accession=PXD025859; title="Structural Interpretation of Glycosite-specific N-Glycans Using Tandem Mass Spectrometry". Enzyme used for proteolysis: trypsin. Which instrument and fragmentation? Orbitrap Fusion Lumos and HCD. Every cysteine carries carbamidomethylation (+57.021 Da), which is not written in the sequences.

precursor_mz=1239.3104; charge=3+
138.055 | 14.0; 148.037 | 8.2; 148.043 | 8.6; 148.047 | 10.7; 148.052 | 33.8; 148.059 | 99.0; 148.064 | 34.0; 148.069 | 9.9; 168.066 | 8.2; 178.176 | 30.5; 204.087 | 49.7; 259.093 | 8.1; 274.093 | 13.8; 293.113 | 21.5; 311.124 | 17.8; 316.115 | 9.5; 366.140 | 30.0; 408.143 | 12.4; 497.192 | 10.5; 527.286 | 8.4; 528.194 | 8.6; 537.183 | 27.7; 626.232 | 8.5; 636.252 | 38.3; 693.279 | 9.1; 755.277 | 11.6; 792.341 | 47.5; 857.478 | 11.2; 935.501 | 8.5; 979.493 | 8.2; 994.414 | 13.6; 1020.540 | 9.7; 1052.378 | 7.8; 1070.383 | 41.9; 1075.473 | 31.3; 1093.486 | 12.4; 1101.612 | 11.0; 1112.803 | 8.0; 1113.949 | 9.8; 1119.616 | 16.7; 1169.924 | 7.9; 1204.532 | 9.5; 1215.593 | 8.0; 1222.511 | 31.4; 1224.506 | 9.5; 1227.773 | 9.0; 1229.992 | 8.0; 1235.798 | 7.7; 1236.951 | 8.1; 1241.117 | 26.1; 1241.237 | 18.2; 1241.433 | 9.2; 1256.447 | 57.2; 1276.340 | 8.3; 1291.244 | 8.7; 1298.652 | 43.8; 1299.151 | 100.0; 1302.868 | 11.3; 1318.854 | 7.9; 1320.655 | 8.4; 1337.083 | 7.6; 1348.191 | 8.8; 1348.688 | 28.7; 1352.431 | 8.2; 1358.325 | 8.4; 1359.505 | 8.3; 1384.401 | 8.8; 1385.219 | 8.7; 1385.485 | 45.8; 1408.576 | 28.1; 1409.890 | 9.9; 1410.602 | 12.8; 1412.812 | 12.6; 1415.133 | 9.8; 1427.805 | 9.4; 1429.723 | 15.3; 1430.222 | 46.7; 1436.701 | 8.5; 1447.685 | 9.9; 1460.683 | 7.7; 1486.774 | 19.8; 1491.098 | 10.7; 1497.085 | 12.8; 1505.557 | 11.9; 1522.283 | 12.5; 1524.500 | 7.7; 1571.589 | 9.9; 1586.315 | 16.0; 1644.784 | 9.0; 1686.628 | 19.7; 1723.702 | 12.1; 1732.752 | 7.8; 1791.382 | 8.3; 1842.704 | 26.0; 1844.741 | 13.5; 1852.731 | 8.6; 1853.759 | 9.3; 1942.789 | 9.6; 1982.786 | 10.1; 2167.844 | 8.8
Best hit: no reliable match